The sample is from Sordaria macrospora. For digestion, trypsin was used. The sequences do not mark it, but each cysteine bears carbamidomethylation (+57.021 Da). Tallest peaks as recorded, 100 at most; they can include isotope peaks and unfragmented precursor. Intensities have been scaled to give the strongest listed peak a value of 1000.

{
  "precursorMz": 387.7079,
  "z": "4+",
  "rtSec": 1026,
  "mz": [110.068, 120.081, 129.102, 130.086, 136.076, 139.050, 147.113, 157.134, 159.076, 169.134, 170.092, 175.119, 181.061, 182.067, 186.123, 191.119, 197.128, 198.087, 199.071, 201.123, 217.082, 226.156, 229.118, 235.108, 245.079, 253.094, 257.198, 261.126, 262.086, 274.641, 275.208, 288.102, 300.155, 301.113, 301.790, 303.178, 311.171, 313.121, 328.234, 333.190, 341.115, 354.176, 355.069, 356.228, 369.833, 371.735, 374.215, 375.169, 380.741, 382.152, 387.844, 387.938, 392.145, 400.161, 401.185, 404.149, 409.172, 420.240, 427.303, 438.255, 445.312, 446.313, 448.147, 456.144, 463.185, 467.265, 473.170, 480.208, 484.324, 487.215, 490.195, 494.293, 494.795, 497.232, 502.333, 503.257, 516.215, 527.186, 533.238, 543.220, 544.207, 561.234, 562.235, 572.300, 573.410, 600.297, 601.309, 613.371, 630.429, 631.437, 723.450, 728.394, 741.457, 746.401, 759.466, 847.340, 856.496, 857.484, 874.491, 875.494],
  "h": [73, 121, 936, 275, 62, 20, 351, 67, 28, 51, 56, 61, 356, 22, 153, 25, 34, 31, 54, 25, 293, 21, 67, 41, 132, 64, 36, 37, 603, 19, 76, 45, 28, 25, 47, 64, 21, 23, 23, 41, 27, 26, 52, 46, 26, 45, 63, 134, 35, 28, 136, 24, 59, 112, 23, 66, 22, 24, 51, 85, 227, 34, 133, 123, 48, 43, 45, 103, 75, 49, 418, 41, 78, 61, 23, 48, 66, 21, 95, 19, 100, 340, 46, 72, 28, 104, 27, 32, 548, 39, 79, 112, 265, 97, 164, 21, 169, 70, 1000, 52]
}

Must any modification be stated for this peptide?
Yes, the peptide carries oxidation on M2.

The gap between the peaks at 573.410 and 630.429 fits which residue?
The residue matching the gap of 57.019 is glycine (G), residue mass 57.021.

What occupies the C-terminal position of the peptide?
Lysine (K)

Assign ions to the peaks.
m/z 147.113: y1
m/z 275.208: y2
m/z 445.312: y4
m/z 573.410: y5
m/z 630.429: y6
m/z 759.466: y7
m/z 874.491: y8
m/z 494.293: y9^2
m/z 262.086: b2
m/z 375.169: b3
m/z 490.195: b4
m/z 561.234: b5
m/z 129.102: y1-18
m/z 130.086: y1-17
m/z 257.198: y2-18
m/z 427.303: y4-18
m/z 741.457: y7-18
m/z 856.496: y8-18
m/z 198.087: b2-64
m/z 311.171: b3-64
m/z 473.170: b4-17
m/z 497.232: b5-64
m/z 543.220: b5-18
m/z 544.207: b5-17
m/z 533.238: a5
m/z 186.123: internal GK
m/z 201.123: internal ID-28
m/z 217.082: internal DE-28
m/z 229.118: internal ID
m/z 245.079: internal DE
m/z 261.126: internal M(+15.99)I
m/z 300.155: internal IDA
m/z 356.228: internal GKGL
m/z 446.313: y4+i
m/z 562.235: b5+i
m/z 631.437: y6+i
m/z 875.494: y8+i

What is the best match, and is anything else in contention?
NM(+15.99)IDAIDEGKGLKK
Est. probability: 0.99
Close rivals: n/a

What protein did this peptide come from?
Farnesyl diphosphate synthase (SMACR_03244, A0A8S9A2J7), residues 319 to 332.

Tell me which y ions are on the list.
y1, y2, y4, y5, y6, y7, y8 and y9.